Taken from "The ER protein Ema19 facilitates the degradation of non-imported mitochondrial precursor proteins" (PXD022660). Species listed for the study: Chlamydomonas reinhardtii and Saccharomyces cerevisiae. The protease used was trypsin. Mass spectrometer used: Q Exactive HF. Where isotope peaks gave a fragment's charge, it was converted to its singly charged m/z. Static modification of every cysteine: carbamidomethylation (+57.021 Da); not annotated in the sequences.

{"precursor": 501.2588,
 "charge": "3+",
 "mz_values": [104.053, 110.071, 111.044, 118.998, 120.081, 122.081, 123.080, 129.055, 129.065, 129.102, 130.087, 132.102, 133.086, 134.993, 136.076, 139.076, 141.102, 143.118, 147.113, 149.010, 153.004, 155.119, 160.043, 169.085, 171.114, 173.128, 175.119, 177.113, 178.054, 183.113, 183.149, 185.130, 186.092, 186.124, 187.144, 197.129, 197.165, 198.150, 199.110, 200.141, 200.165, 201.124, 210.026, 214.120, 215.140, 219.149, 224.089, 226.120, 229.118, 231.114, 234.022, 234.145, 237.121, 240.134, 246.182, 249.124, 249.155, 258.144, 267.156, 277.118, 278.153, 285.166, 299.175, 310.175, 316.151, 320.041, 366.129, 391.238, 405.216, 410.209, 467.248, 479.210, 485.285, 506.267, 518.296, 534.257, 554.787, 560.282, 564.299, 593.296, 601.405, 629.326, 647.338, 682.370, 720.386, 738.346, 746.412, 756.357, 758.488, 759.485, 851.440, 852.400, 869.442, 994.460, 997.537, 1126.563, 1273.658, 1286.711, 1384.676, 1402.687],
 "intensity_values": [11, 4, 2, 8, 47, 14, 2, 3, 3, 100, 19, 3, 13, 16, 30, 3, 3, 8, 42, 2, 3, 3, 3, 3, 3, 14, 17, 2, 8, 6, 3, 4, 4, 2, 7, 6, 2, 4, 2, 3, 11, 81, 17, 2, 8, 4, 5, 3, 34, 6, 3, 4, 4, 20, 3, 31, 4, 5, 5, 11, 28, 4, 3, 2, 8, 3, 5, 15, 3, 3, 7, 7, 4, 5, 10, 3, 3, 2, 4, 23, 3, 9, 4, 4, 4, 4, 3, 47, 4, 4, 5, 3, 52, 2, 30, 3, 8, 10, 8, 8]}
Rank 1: VEFEKLYSDLMK - almost certain
PTMs: none; Theoretical neutral mass: 1500.7534 Da; Mass error: +0.8 ppm; Protein's organism: Saccharomyces cerevisiae; Neutral mass: 1500.755 Da; Order taken from the database: none
Peak annotations: 104.053 (immonium M) | 120.081 (immonium F) | 129.102 (y1-H2O+) | 130.087 (y1-NH3+) | 136.076 (immonium Y) | 147.113 (y1+) | 201.124 (a2+) | 229.118 (b2+) | 240.134 (EK-H2O internal) | 249.124 (EF-CO internal) | 258.144 (EK internal) | 277.118 (EF internal) | 278.153 (y2+) | 316.151 (SDL internal) | 366.129 (YSD internal) | 391.238 (y3+) | 405.216 (FEK internal) | 479.210 (LYSD internal) | 506.267 (y4+) | 518.296 (FEKL internal) | 534.257 (EFEK internal) | 554.787 (y9-H2O++) | 593.296 (y5+) | 738.346 (y6-H2O+) | 746.412 (b6+) | 756.357 (y6+) | 851.440 (y7-H2O+) | 869.442 (y7+) | 997.537 (y8+) | 1126.563 (y9+) | 1273.658 (y10+) | 1384.676 (y11-H2O+) | 1402.687 (y11+)